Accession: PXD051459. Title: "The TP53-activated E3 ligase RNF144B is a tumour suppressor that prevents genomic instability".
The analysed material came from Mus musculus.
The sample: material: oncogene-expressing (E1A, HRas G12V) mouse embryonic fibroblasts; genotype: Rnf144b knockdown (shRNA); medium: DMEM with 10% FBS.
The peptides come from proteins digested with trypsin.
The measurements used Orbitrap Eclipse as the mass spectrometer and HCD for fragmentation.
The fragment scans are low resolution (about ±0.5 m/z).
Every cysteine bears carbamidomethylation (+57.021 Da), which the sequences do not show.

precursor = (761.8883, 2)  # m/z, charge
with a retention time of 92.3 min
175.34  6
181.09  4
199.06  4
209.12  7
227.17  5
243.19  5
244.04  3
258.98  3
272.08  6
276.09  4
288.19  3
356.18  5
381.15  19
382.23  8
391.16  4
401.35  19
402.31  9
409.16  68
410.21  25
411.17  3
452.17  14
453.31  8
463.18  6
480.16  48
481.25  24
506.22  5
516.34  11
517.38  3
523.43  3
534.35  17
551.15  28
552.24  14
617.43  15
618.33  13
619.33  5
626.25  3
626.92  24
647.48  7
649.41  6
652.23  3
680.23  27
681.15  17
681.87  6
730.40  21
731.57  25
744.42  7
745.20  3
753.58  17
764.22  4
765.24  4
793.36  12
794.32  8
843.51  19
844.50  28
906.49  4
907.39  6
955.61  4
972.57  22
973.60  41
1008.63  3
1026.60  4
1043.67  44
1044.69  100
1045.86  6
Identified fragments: 480.16 y4, 551.15 y5 +A, 680.23 y6 +E, 793.36 y7 +L, 401.35 b4, 730.40 b7 +LDT, 843.51 b8 +L, 972.57 b9 +E, 1043.67 b10 +A, 534.35 y5-NH3, 552.24 y5 isotope, 794.32 y7 isotope
Possible peptides:
#1 EGDVLDTLEALGYK | 25%
Measured neutral mass: 1521.762 Da